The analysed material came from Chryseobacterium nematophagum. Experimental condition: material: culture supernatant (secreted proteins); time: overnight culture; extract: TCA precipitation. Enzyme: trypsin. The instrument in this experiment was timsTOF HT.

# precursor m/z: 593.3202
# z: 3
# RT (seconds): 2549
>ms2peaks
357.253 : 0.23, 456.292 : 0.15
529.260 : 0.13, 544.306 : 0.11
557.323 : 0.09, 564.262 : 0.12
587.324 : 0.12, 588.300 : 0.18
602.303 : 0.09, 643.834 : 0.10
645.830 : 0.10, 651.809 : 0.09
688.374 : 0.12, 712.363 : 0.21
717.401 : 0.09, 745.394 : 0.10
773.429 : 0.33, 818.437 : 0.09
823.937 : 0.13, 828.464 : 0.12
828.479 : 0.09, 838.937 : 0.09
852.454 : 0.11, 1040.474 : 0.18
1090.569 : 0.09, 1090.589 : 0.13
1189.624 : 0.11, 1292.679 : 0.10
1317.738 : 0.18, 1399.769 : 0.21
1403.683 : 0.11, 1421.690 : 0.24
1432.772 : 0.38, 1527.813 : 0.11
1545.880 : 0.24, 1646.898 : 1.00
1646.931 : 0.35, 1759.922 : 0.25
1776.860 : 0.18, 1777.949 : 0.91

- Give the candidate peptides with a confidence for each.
  MTLDKVFDKVEDPIK 99%

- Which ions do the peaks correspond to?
    357.253 y(3)+
  587.324 precursor-H2O+++
  688.374 b(6)+
  773.429 y(13)++
  828.479 y(7)+
  1090.569 y(9)+
  1189.624 y(10)+
  1317.738 y(11)+
  1403.683 b(12)-H2O+
  1421.690 b(12)+
  1432.772 y(12)+
  1527.813 y(13)-H2O+
  1545.880 y(13)+
  1646.898 y(14)+
  1777.949 precursor+

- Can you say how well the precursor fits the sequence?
  A theoretical m/z of 593.3183 puts the error at +3.1 ppm.

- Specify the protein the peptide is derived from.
  Tetratricopeptide repeat protein (D1631_17585, A0A3M7TKP4), residues 292 to 306; the same sequence is also encoded elsewhere (other genes: 1).

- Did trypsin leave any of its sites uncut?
  2, after K5 and K9.

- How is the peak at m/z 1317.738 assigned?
  Ion: y(11)+. m/z: 1317.738. Corresponds to the last 11 residues (KVFDKVEDPIK), charge 1+.